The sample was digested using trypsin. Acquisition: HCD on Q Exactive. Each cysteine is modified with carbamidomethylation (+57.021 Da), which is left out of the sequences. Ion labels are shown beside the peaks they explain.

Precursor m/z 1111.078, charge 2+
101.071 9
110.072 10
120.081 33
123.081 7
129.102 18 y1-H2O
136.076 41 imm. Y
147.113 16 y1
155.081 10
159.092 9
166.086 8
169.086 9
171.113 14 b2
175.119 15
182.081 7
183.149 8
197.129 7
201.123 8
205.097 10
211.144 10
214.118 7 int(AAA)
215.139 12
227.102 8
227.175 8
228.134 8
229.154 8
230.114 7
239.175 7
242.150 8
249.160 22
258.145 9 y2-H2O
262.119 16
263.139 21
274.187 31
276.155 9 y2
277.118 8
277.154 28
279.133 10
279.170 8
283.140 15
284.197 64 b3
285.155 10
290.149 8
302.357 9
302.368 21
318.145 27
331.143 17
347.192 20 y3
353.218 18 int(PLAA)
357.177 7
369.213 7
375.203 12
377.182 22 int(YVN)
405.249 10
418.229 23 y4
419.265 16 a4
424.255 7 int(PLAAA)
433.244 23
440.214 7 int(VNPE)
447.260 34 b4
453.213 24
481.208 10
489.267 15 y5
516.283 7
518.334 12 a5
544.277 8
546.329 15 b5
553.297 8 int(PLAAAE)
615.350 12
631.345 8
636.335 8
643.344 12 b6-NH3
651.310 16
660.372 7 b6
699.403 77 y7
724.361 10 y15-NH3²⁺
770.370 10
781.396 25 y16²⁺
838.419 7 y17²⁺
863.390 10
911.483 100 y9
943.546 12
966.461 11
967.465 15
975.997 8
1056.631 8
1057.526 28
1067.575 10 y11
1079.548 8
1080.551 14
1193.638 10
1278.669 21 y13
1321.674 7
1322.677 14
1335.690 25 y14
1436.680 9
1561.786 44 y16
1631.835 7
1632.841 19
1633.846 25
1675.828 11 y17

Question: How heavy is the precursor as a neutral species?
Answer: 2220.141 Da, obtained as 2 × (m/z − 1.00728).

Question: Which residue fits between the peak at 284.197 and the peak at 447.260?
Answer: The match is tyrosine (Y): gap 163.063, residue mass 163.063.

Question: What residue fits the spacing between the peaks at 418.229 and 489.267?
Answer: They sit 71.038 apart, and that matches alanine (A) (residue mass 71.037).

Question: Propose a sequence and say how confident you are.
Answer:
#1 GLIYVNPEGPNGVPDPLAAAEK	very high, 99%

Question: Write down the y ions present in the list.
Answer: y1, y2, y3, y4, y5, y7, y9, y11, y13, y14, y16 and y17.

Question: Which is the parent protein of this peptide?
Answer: Catalase-peroxidase 2 (katG2, Q9WXB9), residues 226 to 247 (shared; other genes: 2).

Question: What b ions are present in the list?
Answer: b2, b3, b4, b5 and b6.

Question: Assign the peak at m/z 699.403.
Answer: That peak, m/z 699.403, is y7: the last 7 residues (PLAAAEK), charge 1+.